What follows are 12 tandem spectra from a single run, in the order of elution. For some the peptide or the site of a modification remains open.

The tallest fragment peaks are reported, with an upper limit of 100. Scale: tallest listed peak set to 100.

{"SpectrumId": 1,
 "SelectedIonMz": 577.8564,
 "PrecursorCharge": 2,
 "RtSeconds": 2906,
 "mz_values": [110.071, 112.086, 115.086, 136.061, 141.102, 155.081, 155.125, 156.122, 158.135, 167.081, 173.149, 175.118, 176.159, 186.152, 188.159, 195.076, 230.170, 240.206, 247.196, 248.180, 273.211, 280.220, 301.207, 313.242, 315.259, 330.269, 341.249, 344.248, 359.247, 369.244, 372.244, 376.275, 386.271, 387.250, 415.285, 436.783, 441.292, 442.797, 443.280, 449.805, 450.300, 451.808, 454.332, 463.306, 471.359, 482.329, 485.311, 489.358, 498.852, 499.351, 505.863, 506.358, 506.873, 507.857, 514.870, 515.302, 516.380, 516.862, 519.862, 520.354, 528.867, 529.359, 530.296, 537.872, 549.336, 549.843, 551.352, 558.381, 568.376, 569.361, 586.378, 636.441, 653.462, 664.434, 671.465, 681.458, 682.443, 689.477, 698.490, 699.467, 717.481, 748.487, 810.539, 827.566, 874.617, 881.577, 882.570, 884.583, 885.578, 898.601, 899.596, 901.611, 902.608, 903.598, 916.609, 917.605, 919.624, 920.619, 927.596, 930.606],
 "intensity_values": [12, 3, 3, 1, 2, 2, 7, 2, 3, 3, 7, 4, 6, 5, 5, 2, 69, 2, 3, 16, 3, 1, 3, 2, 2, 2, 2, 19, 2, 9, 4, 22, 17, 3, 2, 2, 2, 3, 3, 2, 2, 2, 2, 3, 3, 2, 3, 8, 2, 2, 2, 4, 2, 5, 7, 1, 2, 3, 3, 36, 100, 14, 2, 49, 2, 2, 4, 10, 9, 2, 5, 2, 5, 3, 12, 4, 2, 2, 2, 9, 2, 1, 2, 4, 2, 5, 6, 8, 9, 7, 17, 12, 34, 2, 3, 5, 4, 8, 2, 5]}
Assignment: unknown
Neutral mass: 1153.698 Da

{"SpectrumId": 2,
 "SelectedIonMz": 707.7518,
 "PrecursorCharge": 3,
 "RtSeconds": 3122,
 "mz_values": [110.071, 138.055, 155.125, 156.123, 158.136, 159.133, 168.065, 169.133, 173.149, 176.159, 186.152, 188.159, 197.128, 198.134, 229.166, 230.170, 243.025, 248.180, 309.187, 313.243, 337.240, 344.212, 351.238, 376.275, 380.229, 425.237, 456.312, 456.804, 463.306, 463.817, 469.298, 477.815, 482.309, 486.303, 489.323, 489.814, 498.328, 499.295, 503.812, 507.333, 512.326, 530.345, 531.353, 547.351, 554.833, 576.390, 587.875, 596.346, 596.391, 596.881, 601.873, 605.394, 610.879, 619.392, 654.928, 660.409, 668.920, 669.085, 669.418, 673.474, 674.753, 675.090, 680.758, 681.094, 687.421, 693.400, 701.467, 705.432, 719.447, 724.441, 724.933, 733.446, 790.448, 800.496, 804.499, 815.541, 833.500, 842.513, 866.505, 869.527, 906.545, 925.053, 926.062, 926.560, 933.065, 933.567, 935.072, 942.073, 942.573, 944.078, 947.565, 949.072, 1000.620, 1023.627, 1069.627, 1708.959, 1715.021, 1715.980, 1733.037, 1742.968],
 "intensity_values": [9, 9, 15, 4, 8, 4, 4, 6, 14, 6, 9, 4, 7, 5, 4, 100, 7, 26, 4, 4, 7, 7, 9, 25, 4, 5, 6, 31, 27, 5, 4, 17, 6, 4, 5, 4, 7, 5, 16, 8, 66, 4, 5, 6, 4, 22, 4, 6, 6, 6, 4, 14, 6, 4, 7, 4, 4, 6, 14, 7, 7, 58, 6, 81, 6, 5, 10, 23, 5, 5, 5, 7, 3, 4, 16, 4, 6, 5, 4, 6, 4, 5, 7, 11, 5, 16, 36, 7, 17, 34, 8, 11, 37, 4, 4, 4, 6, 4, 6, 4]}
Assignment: (+229.16)-NK(+229.16)PRS(+79.97)PVVELSK(+229.16) - confident
Share of listed intensity explained: 39%
Cleavages seen: 9 of 11
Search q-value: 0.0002
Protein match: Beta-adrenergic receptor kinase 1 (GRK2, P25098)
Neutral mass: 2120.234 Da
Order not shown by the fragments: P3-R4, P6-V7
What each peak is: 376.28 y1, 463.31 y2, 576.39 y3, 705.43 y4, 804.50 y5, 1000.62 y7, 344.21 b1, 701.47 b2, 351.24 b2^2, 477.82 b4^2, 687.42 y4-H2O, 469.30 b4-NH3^2, 512.33 b5-H3PO4^2, 724.44 b9-H3PO4^2, 673.47 a2, 675.09 precursor-H3PO4^3, 425.24 internal PVVE, 230.17 intact tag

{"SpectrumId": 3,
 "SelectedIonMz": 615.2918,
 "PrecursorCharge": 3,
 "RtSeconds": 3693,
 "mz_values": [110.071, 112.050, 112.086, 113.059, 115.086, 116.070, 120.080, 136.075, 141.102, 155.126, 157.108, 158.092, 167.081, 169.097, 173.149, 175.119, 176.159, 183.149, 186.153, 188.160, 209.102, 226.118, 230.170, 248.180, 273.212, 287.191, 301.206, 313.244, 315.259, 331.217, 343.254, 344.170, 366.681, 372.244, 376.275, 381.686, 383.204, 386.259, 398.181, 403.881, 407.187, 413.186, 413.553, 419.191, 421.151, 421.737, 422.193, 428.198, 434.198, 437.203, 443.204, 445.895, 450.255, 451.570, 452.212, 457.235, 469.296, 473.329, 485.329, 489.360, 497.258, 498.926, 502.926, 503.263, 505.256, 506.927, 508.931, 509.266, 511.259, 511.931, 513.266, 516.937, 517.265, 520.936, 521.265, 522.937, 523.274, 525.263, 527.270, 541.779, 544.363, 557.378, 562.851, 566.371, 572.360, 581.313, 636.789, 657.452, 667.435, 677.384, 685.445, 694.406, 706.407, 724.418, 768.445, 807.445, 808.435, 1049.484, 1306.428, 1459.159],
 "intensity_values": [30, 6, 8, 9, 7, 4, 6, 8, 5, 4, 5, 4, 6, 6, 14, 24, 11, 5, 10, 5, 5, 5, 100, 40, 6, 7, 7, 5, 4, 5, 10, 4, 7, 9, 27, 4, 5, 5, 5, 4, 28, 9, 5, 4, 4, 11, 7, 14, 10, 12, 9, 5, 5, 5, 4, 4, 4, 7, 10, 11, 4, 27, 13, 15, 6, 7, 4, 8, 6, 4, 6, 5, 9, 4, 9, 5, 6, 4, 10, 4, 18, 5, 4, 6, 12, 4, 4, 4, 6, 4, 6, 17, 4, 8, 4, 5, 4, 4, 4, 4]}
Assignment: none found
Neutral mass: 1842.854 Da

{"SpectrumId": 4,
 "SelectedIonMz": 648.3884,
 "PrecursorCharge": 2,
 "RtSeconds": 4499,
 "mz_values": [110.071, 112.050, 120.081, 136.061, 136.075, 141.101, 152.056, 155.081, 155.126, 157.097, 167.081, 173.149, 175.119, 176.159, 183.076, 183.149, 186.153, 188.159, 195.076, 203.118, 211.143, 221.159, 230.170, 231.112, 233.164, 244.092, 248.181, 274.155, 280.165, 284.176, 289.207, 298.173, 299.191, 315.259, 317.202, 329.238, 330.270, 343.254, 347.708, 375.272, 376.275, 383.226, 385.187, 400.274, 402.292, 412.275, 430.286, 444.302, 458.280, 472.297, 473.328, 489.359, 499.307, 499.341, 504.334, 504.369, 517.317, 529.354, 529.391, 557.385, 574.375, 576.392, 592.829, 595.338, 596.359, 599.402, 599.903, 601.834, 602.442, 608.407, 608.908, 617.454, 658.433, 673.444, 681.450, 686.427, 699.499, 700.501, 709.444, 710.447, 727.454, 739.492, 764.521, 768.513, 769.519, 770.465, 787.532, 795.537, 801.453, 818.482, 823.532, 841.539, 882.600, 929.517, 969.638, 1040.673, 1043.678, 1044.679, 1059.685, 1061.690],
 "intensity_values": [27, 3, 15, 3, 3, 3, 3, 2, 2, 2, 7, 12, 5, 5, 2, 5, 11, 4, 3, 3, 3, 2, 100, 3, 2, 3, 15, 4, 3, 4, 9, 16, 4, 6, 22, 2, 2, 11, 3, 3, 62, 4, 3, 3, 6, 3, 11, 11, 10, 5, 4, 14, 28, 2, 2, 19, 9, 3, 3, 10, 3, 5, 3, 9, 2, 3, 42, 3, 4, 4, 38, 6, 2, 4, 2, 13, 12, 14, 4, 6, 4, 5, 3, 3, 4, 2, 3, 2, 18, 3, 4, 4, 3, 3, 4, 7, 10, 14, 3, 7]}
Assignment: (+229.16)-SLS(+79.97)PLIK(+229.16) - fairly confident
Share of listed intensity explained: 34%
Cleavages seen: 6 of 6
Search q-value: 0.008
Protein match: HAUS augmin-like complex subunit 6 (HAUS6, Q7Z4H7)
Neutral mass: 1294.762 Da
Order not shown by the fragments: none
What each peak is: 376.28 y1, 489.36 y2, 602.44 y3, 699.50 y4, 317.20 b1, 430.29 b2, 768.51 y5-H3PO4, 412.28 b2-H2O, 499.31 b3-H3PO4, 596.36 b4-H3PO4, 709.44 b5-H3PO4, 289.21 a1, 402.29 a2, 599.40 precursor-H3PO4^2, 230.17 intact tag

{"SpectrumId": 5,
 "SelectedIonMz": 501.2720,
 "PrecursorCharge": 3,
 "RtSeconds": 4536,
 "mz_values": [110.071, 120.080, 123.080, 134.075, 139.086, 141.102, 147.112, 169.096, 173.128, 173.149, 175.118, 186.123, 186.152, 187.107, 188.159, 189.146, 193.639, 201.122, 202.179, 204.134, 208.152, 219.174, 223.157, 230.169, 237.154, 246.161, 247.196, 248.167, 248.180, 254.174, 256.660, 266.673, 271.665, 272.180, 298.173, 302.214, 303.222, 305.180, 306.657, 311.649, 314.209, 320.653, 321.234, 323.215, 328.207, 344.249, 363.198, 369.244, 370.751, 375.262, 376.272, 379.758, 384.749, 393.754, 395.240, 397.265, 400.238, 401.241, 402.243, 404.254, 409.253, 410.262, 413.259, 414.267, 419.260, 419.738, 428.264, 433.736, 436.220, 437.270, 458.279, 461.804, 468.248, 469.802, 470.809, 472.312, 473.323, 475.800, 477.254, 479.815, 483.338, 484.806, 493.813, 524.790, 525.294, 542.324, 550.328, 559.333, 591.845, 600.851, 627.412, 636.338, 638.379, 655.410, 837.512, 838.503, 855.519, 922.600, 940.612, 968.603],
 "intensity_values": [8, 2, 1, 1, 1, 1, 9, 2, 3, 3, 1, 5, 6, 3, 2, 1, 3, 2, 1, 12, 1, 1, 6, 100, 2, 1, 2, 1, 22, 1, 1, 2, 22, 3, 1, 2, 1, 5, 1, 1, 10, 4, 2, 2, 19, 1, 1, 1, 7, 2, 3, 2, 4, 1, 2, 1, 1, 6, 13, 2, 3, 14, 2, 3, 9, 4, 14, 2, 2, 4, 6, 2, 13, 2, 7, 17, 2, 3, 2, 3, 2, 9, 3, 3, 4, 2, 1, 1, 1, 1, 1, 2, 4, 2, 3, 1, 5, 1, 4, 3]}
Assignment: unknown
Neutral mass: 1500.794 Da

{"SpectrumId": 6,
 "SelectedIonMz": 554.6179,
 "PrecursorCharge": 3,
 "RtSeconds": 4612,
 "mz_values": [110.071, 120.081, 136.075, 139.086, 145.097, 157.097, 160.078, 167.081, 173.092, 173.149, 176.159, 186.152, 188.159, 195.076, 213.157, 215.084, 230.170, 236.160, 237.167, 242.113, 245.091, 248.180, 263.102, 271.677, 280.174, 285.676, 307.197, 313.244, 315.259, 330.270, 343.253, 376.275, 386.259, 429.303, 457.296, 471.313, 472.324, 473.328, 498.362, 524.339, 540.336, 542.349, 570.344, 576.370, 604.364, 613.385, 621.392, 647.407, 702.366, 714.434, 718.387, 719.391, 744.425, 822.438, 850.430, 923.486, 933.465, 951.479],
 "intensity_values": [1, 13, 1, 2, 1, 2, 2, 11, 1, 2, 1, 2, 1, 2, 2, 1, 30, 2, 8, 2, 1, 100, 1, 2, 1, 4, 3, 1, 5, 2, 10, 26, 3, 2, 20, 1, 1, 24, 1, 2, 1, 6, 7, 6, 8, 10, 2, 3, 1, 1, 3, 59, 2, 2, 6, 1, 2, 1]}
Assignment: (+229.16)-LNFDMTAS(+79.97)PK(+229.16) - confident
Share of listed intensity explained: 60%
Cleavages seen: 8 of 9
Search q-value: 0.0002
Protein match: MYND-type zinc finger-containing chromatin reader ZMYND8 (ZMYND8, Q9ULU4)
Neutral mass: 1660.832 Da
Order not shown by the fragments: A7-S8
What each peak is: 376.28 y1, 473.33 y2, 237.17 y2^2, 343.25 b1, 457.30 b2, 604.36 b3, 719.39 b4, 850.43 b5, 951.48 b6, 542.35 y3-H3PO4, 271.68 y3-H3PO4^2, 613.39 y4-H3PO4, 307.20 y4-H3PO4^2, 714.43 y5-H3PO4, 702.37 b4-NH3, 933.47 b6-H2O, 315.26 a1, 429.30 a2, 576.37 a3, 822.44 a5, 923.49 a6, 145.10 internal TA-CO, 173.09 internal TA, 263.10 internal FD, 120.08 Imm-F, 230.17 intact tag

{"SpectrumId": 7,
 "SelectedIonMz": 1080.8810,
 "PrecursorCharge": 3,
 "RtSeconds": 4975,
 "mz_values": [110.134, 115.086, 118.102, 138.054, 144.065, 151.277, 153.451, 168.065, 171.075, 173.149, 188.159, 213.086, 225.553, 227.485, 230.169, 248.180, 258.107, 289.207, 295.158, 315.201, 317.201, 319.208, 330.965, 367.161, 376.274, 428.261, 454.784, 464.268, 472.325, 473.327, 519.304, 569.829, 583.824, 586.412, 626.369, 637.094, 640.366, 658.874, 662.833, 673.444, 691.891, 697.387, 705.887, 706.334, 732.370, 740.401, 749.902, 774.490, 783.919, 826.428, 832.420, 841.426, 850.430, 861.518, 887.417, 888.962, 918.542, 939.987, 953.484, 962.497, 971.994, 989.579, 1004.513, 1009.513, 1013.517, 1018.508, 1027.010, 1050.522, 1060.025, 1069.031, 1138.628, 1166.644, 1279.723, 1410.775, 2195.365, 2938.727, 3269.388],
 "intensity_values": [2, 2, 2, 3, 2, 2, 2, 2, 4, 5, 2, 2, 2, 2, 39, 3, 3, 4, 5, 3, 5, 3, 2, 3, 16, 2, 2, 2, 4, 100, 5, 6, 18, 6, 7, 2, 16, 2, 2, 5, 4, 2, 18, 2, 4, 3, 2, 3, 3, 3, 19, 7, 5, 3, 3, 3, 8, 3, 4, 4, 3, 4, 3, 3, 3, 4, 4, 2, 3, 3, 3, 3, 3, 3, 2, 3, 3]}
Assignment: (+229.16)-SFSK(+229.16)EELMS(+79.97)SDLEETAGSTSIPK(+229.16) - leaning; alternatively (+229.16)-SFSK(+229.16)EELMSS(+79.97)DLEETAGSTSIPK(+229.16) - doubtful
Localization is not certain.
Protein match: Nucleolar protein 56 (NOP56, O00567)
Neutral mass: 3239.621 Da
What each peak is (first sequence): 376.27 y1, 473.33 y2, 586.41 y3, 673.44 y4, 774.49 y5, 861.52 y6, 918.54 y7, 989.58 y8, 317.20 b1, 464.27 b2, 454.78 b4^2, 519.30 b5^2, 1166.64 b6, 583.82 b6^2, 1279.72 b7, 640.37 b7^2, 1410.78 b8, 705.89 b8^2, 740.40 b9-H3PO4^2, 783.92 b10-H3PO4^2, 841.43 b11-H3PO4^2, 962.50 b13-H3PO4^2, 1027.01 b14-H3PO4^2, 289.21 a1, 230.17 intact tag

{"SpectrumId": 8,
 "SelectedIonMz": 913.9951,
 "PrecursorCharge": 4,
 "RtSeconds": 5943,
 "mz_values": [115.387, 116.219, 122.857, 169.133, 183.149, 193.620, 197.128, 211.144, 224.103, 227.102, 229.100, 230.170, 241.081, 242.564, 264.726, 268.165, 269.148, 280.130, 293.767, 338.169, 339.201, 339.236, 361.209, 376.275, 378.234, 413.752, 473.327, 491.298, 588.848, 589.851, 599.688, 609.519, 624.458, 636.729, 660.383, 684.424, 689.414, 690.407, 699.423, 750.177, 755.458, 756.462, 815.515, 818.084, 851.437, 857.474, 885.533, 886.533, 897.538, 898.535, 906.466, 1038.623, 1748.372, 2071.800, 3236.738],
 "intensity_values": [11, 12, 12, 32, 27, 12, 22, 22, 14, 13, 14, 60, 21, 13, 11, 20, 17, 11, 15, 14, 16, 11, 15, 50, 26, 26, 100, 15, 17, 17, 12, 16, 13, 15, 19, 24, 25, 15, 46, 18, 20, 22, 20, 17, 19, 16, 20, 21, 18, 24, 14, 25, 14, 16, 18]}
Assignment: (+229.16)-AVAAAAAAAVT(+79.97)PAAIAAATTTLAQEEPVAAPEPK(+229.16) - tentative
Neutral mass: 3651.951 Da
What each peak is: 376.28 y1, 473.33 y2, 699.42 y4, 684.42 b6, 755.46 b7, 897.54 b9, 268.17 internal PVA, 339.20 internal PVAA, 230.17 intact tag

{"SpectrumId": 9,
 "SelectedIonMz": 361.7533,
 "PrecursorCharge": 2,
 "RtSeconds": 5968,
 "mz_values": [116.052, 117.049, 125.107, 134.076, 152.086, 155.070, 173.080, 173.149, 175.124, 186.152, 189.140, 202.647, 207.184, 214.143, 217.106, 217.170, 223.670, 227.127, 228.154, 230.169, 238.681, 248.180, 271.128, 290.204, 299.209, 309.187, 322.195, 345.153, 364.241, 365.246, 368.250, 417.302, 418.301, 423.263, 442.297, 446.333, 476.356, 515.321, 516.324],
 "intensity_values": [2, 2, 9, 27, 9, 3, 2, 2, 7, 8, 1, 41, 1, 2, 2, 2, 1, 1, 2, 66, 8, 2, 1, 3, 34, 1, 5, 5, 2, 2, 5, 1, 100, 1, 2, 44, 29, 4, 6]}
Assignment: no reliable match
Neutral mass: 721.492 Da

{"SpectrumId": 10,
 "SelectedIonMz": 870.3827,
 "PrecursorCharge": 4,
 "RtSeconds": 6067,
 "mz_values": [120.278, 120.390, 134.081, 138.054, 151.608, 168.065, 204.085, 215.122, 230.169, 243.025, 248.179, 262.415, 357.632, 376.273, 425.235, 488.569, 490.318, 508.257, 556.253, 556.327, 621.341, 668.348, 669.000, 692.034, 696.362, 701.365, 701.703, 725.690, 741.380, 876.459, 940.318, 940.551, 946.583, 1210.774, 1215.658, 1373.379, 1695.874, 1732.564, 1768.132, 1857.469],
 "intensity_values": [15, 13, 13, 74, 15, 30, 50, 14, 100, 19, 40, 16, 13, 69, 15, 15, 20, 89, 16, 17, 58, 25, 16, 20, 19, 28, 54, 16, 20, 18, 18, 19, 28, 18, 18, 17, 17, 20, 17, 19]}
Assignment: unidentified
Neutral mass: 3477.502 Da

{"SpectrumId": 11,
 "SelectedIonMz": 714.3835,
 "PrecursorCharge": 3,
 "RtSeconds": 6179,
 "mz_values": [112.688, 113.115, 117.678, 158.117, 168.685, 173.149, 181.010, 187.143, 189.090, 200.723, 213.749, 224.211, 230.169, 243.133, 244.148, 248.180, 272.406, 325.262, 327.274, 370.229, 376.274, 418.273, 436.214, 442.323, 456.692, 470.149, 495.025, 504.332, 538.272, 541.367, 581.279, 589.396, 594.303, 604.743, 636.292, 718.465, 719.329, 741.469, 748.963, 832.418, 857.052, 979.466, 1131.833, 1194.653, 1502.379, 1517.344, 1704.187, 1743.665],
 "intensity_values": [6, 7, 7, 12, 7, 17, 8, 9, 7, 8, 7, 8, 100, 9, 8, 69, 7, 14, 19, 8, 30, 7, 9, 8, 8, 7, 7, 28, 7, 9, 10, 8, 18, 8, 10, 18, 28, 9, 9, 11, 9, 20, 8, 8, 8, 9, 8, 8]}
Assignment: (+229.16)-AS(+79.97)PATIEMAIETLQK(+229.16) - fairly confident
Share of listed intensity explained: 38%
Cleavages seen: 5 of 14
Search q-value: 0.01
Protein match: Transcription factor RFX3 (RFX3, P48380)
Neutral mass: 2140.129 Da
Order not shown by the fragments: A1-A4, T5-E7, M8-E11, T12-L13
What each peak is: 376.27 y1, 504.33 y2, 718.47 y4, 636.29 b4, 979.47 b7, 370.23 b2-H3PO4, 719.33 b5-H2O, 832.42 b6-H2O, 230.17 intact tag

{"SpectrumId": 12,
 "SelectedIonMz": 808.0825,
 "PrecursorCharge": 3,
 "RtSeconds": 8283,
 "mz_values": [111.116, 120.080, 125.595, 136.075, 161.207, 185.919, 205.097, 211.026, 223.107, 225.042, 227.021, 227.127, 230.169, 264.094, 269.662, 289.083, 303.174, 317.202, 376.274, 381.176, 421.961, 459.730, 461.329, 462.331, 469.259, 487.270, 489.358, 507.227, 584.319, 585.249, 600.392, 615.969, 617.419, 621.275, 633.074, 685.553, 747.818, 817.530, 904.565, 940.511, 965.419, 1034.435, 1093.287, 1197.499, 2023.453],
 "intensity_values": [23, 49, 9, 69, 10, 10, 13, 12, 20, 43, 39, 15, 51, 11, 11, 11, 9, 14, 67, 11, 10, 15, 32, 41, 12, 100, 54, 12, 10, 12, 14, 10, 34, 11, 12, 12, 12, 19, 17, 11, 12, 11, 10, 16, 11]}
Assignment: (+229.16)-SST(+79.97)PPGESYFGVSSLQLK(+229.16) - leaning; alternatively (+229.16)-SS(+79.97)TPPGESYFGVSSLQLK(+229.16) - doubtful
Localization is not certain.
Protein match: Serine/arginine repetitive matrix protein 2 (SRRM2, Q9UQ35)
Neutral mass: 2421.226 Da
What each peak is (first sequence): 376.27 y1, 489.36 y2, 617.42 y3, 817.53 y5, 904.57 y6, 317.20 b1, 585.25 b3, 965.42 b7, 600.39 y3-NH3, 487.27 b3-H3PO4, 584.32 b4-H3PO4, 1034.44 b8-H2O, 1197.50 b9-H2O, 205.10 internal FG, 381.18 internal PPGE, 120.08 Imm-F, 136.08 Imm-Y, 230.17 intact tag

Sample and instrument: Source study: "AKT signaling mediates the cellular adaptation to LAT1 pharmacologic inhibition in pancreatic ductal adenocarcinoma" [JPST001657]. Sample species: Homo sapiens. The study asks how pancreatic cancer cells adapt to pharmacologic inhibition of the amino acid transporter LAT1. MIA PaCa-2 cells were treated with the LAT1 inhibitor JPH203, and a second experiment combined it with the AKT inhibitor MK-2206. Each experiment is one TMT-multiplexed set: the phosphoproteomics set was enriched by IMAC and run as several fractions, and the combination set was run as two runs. Proteolytic enzyme: trypsin. For these measurements the instrument was Q Exactive.